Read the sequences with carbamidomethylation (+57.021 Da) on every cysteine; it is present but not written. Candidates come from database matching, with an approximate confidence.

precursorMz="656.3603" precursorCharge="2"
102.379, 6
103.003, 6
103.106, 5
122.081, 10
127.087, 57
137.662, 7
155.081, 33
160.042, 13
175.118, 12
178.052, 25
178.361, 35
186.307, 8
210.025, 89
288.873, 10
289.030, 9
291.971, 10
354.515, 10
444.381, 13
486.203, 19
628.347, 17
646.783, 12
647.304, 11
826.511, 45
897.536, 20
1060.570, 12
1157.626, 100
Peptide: GPPM(diox)APIIISQR - tentative
Ions assigned: a2 = 127.09; b2 = 155.08; y1 = 175.12; b5 = 486.20; y7 = 826.51; y8 = 897.54; y9 = 1060.57; y10 = 1157.63

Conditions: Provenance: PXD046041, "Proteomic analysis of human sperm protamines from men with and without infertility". The analysed material came from Homo sapiens. The sample: material: sperm; extract: acid-extracted protamines, gel bands of protamine 1 and 2. Digestion was done with trypsin. These spectra were measured on Orbitrap Fusion Lumos.